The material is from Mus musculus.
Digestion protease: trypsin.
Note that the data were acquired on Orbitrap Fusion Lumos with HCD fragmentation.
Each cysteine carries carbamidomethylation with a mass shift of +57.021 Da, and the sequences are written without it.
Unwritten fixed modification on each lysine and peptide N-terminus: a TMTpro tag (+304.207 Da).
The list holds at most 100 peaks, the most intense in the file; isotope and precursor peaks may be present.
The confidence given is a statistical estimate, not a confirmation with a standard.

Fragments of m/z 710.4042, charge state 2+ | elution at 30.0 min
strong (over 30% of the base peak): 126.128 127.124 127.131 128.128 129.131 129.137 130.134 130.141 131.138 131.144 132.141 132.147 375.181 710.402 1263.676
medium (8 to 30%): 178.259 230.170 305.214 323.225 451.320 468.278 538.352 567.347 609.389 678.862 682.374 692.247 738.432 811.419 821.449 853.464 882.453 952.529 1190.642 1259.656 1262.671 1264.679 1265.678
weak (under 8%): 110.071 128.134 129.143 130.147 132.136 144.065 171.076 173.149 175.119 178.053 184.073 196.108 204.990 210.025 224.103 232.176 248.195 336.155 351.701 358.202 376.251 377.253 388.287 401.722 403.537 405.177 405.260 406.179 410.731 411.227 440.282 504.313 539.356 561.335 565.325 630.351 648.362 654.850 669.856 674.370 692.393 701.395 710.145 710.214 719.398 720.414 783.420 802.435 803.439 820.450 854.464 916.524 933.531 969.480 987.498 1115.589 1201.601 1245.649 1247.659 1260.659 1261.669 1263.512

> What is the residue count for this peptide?
7 residues long.

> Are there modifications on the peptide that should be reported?
The answer is no.

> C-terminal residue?
K (lysine).

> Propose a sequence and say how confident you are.
* YVDEASK, secure, 99%

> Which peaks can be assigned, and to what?
710.40: p²⁺, 129.13: tag reporter, 126.13: tag reporter, 129.14: tag reporter, 130.13: tag reporter, 130.14: tag reporter, 127.13: tag reporter, 128.13: tag reporter, 131.14: tag reporter, 132.15: tag reporter, 132.14: tag reporter, 131.14: tag reporter, 127.12: tag reporter, 468.28: b1, 682.37: b3, 738.43: y4, 811.42: b4, 305.21: intact tag, 882.45: b5, 451.32: y1, 538.35: y2, 952.53: y6, 853.46: y5, 567.35: b2, 609.39: y3, 440.28: a1, 128.13: tag reporter, 783.42: a4, 130.15: tag reporter, 720.41: y4-H2O, 969.48: b6, 701.40: p-H2O²⁺, 854.46: a5, 132.14: tag reporter, 129.14: tag reporter, 539.36: y2 13C

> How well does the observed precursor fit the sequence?
Error +2.5 ppm vs. calculated m/z 710.4024.

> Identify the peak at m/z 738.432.
The ion observed at m/z 738.432 is y4. It represents the last 4 residues (EASK), charge 1+.